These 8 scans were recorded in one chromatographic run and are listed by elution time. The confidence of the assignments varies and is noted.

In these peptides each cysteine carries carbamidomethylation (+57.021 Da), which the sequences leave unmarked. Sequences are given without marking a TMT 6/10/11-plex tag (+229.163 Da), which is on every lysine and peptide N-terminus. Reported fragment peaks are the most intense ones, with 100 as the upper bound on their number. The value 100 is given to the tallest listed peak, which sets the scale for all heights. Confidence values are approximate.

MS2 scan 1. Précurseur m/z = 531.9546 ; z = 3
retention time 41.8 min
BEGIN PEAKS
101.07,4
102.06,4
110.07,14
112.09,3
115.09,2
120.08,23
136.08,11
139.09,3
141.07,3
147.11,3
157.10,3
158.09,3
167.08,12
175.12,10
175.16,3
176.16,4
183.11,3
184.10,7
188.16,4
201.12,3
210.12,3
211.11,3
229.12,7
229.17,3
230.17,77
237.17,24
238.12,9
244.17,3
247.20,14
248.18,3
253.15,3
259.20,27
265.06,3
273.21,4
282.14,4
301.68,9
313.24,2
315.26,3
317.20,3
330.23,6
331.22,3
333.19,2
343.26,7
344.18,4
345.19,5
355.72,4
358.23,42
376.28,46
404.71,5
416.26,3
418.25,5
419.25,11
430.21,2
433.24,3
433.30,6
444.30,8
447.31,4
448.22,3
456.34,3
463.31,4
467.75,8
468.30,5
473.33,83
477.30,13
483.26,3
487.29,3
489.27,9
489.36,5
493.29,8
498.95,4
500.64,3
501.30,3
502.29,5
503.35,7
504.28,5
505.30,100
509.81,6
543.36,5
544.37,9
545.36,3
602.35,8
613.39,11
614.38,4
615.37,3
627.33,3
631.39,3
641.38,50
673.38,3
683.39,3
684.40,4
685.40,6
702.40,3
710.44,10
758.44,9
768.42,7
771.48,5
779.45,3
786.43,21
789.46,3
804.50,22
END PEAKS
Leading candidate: QFPPSPS[+79.9663]APK
Probability correct: 95%
Molecular formula: C65[13C]8H115N14[15N]2O21P | Mass error: +3.2 ppm
Interpreted peaks:
b2+ 505.30
y2+ 473.33
intact tag 230.17
y1+ 376.28
b1+ 358.23
y2++ 237.17
immonium F 120.08
b5+ 786.43
a2+ 477.30
y4-H3PO4+ 613.39
y5-H3PO4+ 710.44
a5+ 758.44
y3+ 544.37
b3+ 602.35
b5-H2O+ 768.42
a1+ 330.23
y5++ 404.71
internal-PPS 282.14
y5-H3PO4++ 355.72
immonium Q 101.07
b2-H2O+ 487.29
internal-PS[+79.9663] 265.06

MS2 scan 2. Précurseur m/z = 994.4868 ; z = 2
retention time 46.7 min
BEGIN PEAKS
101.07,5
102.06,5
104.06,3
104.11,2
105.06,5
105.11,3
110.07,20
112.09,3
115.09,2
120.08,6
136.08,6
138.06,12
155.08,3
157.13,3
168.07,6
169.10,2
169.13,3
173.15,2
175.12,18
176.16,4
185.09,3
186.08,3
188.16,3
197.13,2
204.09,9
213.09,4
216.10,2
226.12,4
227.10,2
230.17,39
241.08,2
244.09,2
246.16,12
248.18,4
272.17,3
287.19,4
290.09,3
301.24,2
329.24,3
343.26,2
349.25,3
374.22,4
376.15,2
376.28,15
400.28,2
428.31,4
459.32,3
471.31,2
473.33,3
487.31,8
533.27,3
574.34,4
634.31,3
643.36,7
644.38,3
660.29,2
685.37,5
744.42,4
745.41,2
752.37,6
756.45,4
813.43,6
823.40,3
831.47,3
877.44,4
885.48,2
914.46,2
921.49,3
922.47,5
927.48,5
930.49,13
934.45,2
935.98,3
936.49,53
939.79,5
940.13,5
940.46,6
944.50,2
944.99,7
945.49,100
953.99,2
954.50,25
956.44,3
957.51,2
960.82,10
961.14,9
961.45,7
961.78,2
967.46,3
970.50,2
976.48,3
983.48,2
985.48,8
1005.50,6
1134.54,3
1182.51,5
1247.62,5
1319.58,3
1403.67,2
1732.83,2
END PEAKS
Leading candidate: GSLSS[+79.9663]LEQGSVTGTEAR
Probability correct: 90%
Molecular formula: C75[13C]4H136N22[15N]O34P | Mass error: +6.4 ppm
Interpreted peaks:
precursor-H3PO4++ 945.49
intact tag 230.17
y1+ 175.12
y2+ 246.16
b3+ 487.31
precursor-H2O++ 985.48
b5-H3PO4+ 643.36
y10+ 1005.50
immonium E 102.06
y12+ 1247.62
immonium Q 101.07
b2+ 374.22
y9+ 877.44
b1+ 287.19
b4+ 574.34
b6-H3PO4+ 756.45
y11+ 1134.54
y5+ 533.27
a3+ 459.32
immonium R-NH3 112.09
y14-H3PO4+ 1403.67

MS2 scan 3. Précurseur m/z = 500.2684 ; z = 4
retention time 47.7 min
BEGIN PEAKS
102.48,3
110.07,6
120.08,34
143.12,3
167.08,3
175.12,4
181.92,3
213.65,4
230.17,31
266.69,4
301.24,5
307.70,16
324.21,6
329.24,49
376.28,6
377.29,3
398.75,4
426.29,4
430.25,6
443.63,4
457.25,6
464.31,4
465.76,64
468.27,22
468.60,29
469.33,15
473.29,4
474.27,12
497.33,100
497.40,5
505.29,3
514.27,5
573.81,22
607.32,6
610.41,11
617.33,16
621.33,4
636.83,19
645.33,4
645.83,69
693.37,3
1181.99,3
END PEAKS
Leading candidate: VPAIGSFS[+79.9663]PGEDRK
Probability correct: 95%
Molecular formula: C80[13C]8H143N20[15N]2O28P | Mass error: +2.8 ppm
Interpreted peaks:
b3+ 497.33
y10-H3PO4++ 645.83
y6++ 465.76
b1+ 329.24
immonium F 120.08
intact tag 230.17
y8-H3PO4++ 573.81
y9-H3PO4++ 617.33
a3+ 469.33
b4+ 610.41
y3++ 324.21
y6-NH3++ 457.25
y1+ 376.28
a1+ 301.24
b2+ 426.29
y2++ 266.69

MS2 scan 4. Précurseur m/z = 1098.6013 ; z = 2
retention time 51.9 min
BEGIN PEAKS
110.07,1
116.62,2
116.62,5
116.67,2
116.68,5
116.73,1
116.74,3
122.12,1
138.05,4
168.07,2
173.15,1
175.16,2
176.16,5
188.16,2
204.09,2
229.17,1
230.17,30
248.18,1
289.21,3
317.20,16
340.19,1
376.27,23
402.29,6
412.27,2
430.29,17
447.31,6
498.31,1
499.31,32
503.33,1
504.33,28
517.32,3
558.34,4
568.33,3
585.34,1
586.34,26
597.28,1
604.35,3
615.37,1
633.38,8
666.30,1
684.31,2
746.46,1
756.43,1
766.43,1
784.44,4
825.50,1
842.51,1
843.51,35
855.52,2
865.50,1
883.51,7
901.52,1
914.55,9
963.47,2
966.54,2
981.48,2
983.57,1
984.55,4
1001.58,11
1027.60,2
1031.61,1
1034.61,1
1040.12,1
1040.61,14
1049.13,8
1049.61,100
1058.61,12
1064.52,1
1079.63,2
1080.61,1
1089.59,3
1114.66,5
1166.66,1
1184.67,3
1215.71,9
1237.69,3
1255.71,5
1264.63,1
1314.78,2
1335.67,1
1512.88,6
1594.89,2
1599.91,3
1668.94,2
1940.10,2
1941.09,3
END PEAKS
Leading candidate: SLS[+79.9663]SPTVTLSAPLEGAK
Probability correct: 70%
Other candidates: SLSS[+79.9663]PTVTLSAPLEGAK 25%
Same sequence; the site is what is uncertain.
Interpreted peaks (best match):
precursor-H3PO4++ 1049.61
y6+ 843.51
b3-H3PO4+ 499.31
intact tag 230.17
y3+ 504.33
b4-H3PO4+ 586.34
y1+ 376.27
b2+ 430.29
b1+ 317.20
y8+ 1001.58
y10+ 1215.71
y7+ 914.55
y4+ 633.38
b7-H3PO4+ 883.51
y13+ 1512.88
y2+ 447.31
a2+ 402.29
b11-H3PO4+ 1255.71
y9+ 1114.66
b8-H3PO4+ 984.55
b6-H3PO4+ 784.44
y14+ 1599.91
b10-H3PO4+ 1184.67
precursor-H2O++ 1089.59
a1+ 289.21
y11+ 1314.78
b4+ 684.31
y15-H3PO4+ 1668.94
b2-H2O+ 412.27
b7+ 981.48
b14-H3PO4+ 1594.89
b7-H2O+ 963.47
y6-H2O+ 825.50
b11-H2O+ 1335.67
b8-H2O+ 1064.52
y5+ 746.46
b3+ 597.28
b4-H2O+ 666.30
internal-PLE 340.19
b10-H2O+ 1264.63
y8-H2O+ 983.57

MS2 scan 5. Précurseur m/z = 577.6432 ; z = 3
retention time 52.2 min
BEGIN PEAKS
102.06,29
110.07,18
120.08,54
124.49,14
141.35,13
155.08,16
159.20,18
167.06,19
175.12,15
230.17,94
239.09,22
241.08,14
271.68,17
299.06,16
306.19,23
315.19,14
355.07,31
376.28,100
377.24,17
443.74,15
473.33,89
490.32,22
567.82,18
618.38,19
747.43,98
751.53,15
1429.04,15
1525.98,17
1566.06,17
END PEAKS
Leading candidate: FIQELSGSS[+79.9663]PK
Probability correct: 90%
Molecular formula: C69[13C]8H126N15[15N]2O25P | Mass error: +1.2 ppm
Interpreted peaks:
y1+ 376.28
b4+ 747.43
intact tag 230.17
y2+ 473.33
immonium F 120.08
immonium E 102.06
b2+ 490.32
b3+ 618.38
b1+ 377.24
y3-H3PO4++ 271.68
y4-H3PO4++ 315.19

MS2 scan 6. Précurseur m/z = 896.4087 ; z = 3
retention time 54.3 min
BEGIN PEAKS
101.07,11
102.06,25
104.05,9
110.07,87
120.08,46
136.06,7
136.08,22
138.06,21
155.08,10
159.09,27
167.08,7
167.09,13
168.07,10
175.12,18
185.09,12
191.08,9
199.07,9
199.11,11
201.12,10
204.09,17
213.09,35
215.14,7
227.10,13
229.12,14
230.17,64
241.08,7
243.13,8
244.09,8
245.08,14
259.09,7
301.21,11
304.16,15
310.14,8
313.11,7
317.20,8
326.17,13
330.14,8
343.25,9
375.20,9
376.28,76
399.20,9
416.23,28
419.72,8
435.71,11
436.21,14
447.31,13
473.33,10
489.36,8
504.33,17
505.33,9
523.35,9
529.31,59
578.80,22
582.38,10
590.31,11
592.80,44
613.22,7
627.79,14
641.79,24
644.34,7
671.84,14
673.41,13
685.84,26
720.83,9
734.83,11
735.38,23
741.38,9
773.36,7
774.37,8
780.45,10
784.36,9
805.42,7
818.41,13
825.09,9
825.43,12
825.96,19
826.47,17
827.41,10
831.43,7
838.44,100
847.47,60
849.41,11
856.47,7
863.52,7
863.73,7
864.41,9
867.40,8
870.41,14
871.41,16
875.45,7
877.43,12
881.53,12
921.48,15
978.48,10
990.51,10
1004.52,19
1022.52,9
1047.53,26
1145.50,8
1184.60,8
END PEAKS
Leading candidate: SFGS[+79.9663]GTELGHWVTT[+79.9663]PPDIPGSR
Probability correct: 55%
Other candidates: SFGSGT[+79.9663]ELGHWVTT[+79.9663]PPDIPGSR 35%
Same sequence; the site is what is uncertain.
Interpreted peaks (best match):
y8+ 838.44
immonium H 110.07
intact tag 230.17
y5+ 529.31
immonium F 120.08
b10-H3PO4++ 592.80
y4+ 416.23
immonium W 159.09
b9-H3PO4+ 1047.53
b11-H3PO4++ 685.84
immonium E 102.06
b10++ 641.79
b12-H3PO4++ 735.38
y1+ 175.12
y9-H3PO4+ 921.48
internal-PDI 326.17
b7-H3PO4+ 877.43
b11++ 734.83
b4-H3PO4+ 590.31
b8-H3PO4+ 990.51
y7+ 741.38
y10-H3PO4+ 1022.52
y4-NH3+ 399.20
b12++ 784.36
b9+ 1145.50
b10-H3PO4+ 1184.60
internal-PPD 310.14
b1+ 317.20
y8++ 419.72
y6+ 644.34

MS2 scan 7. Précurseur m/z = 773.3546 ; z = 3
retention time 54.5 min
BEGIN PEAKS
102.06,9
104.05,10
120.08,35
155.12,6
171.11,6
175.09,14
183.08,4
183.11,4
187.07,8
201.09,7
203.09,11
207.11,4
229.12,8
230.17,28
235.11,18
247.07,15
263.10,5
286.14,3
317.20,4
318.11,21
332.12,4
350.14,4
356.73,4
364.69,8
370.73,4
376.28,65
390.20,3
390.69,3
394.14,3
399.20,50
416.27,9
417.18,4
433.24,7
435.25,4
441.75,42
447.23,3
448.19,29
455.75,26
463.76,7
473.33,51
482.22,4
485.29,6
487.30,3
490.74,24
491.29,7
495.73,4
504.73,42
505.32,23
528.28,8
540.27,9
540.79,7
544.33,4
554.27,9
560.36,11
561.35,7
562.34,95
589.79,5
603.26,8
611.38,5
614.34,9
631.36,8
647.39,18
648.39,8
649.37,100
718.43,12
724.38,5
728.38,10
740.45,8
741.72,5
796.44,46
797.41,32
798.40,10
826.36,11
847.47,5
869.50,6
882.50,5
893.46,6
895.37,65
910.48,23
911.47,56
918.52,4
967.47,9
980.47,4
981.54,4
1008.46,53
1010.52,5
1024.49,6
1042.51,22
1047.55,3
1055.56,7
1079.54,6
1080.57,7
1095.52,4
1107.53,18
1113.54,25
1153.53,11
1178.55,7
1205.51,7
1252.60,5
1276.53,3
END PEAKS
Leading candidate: SVS[+79.9663]ENS[+79.9663]LVAMDFSGEK
Probability correct: 99%
Molecular formula: C87[13C]8H156N20[15N]2O38P2S | Mass error: +2.7 ppm
Interpreted peaks:
y4+ 649.37
y3+ 562.34
b6-H3PO4+ 895.37
y1+ 376.28
y6+ 911.47
b7-H3PO4+ 1008.46
y5+ 796.44
immonium F 120.08
intact tag 230.17
y8+ 1113.54
y2+ 505.32
y7+ 1042.51
internal-AMD 318.11
b8-H3PO4+ 1107.53
internal-FS 235.11
internal-MD 247.07
internal-AM-CO 175.09
b5+ 826.36
internal-AM 203.09
b5-H3PO4+ 728.38
immonium M 104.05
b2+ 416.27
b4-H3PO4+ 614.34
immonium E 102.06
internal-GE 187.07
y4-H2O+ 631.36
b8+ 1205.51
y7-H2O+ 1024.49
b3-H3PO4+ 485.29
y6-H2O+ 893.46
internal-VA 171.11
internal-DF 263.10
b1+ 317.20
y3-H2O+ 544.33
internal-DFS 350.14
internal-DFS-H2O 332.12
internal-VAMD 417.18
internal-FS-CO 207.11
y6-H2O++ 447.23
y2-H2O+ 487.30
internal-MDF 394.14

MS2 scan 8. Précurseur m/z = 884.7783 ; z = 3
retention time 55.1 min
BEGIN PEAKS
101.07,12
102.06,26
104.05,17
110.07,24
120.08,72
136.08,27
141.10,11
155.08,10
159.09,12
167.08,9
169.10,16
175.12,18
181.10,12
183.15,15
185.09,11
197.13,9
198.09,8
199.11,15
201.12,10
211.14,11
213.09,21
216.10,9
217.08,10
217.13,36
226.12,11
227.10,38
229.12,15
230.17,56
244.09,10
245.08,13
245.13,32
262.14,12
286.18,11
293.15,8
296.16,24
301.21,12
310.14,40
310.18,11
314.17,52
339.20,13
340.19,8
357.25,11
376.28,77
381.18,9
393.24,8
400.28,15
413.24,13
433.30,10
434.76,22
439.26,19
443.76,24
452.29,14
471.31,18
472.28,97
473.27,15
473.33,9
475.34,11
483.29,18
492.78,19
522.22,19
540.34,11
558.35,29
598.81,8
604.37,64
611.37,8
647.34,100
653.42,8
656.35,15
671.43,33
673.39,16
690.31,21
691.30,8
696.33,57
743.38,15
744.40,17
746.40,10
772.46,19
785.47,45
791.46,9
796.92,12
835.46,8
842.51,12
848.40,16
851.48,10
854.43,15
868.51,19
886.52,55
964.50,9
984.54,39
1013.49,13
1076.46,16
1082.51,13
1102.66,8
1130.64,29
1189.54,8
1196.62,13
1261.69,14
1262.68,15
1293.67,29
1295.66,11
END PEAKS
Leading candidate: AVASLNTPFMPPDPDVS[+79.9663]PMK
Probability correct: 99%
Molecular formula: C110[13C]8H189N24[15N]2O36PS2 | Mass error: -0.6 ppm
Interpreted peaks:
y10-H3PO4++ 647.34
y1+ 376.28
immonium F 120.08
y3+ 604.37
y10++ 696.33
intact tag 230.17
b7+ 886.52
b6+ 785.47
internal-PPD 310.14
y7-H3PO4+ 984.54
internal-PF-CO 217.13
b5+ 671.43
internal-PF 245.13
y10-H3PO4+ 1293.67
b9+ 1130.64
b4+ 558.35
internal-PD 213.09
y7-H3PO4++ 492.78
y5-H3PO4+ 772.46
b7-H2O+ 868.51
internal-PPDPD 522.22
b3+ 471.31
immonium M 104.05
y4-H3PO4+ 673.39
internal-TP 199.11
b2+ 400.28
b10+ isotope 1262.68
b10+ 1261.69
y9-H3PO4+ 1196.62
y7+ 1082.51
internal-TP-H2O 181.10
b1+ 301.21
internal-PD-CO 185.09
b4-H2O+ 540.34
internal-SL 201.12
internal-NT 216.10
y9-H3PO4++ 598.81
internal-NT-H2O 198.09
b5-H2O+ 653.42

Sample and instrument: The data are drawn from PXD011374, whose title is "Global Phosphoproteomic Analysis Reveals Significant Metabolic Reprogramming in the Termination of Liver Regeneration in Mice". The sample derives from Mus musculus. Recorded for this sample: material: liver; extract: phosphopeptides (IMAC enrichment). The protein sample was treated with trypsin for digestion. Recorded with HCD fragmentation (instrument: Q Exactive Plus).